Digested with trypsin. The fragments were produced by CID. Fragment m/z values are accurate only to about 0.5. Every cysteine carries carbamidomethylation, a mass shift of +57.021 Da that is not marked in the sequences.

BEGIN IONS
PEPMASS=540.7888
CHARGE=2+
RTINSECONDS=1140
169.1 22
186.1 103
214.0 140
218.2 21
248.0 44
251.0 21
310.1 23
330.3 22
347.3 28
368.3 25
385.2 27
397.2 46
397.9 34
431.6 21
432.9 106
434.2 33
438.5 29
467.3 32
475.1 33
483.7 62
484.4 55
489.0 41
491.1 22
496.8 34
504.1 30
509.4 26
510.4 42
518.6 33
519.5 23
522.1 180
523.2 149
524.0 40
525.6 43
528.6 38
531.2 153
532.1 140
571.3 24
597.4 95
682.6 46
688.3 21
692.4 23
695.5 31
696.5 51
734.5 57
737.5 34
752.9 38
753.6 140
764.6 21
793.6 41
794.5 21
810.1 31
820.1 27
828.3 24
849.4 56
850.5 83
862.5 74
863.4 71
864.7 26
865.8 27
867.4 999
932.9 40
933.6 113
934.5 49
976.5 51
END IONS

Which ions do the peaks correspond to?
347.3 y3, 510.4 y4, 597.4 y5, 696.5 y6, 753.6 y7, 867.4 y8, 214.0 b2, 385.2 b4, 484.4 b5, 571.3 b6, 734.5 b7, 330.3 y3-NH3, 849.4 y8-H2O, 850.5 y8-NH3, 368.3 b4-NH3, 467.3 b5-NH3, 186.1 a2

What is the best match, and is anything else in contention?
NVNGVSYVTK
Match confidence: secure

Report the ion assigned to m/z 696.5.
m/z 696.5 is y6: the last 6 residues (VSYVTK), charge 1+.

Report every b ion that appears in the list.
b2, b4, b5, b6 and b7.